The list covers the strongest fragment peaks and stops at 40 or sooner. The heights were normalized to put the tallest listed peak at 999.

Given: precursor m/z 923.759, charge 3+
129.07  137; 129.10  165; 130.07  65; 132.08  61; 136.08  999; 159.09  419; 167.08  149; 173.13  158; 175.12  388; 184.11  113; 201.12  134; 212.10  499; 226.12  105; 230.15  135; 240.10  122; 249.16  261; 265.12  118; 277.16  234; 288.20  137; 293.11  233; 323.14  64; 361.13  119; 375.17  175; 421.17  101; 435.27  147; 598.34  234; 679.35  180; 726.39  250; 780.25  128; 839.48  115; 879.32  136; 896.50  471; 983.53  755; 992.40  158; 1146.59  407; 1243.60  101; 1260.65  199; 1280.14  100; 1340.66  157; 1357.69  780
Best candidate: [Carbamyl]-VDSGC[Carbamidomethyl]WMLYEQPNYSGLQYFLR (moderate, 65%); else anything else (very low, 35%)
Fragment matches: 136.08: imm Y, 159.09: imm W, 175.12: y1, 184.11: int. PN-28, 212.10: int. PN, 226.12: int. QP, 240.10: b2-18, 249.16: int. LY-28, 265.12: int. YE-28, 277.16: int. LY, 288.20: y2, 293.11: int. YE, 375.17: int. PNY, 421.17: int. YEQ, 435.27: y3, 598.34: y4, 679.35: y11^2+, 726.39: y5, 839.48: y6, 879.32: b7, 896.50: y7, 983.53: y8, 992.40: b8, 1146.59: y9, 1243.60: y10-17, 1260.65: y10, 1340.66: y11-17, 1357.69: y11

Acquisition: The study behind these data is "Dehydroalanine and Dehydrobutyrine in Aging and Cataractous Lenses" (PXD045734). Source species: Homo sapiens. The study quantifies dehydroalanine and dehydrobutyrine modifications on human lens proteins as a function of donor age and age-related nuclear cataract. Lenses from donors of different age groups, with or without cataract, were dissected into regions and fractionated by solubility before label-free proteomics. Experimental condition: material: lens fiber cells; extract: urea-insoluble fraction; lens region: inner nucleus. The digest was prepared with trypsin. For these measurements the instrument was Q Exactive and fragmentation was done by HCD.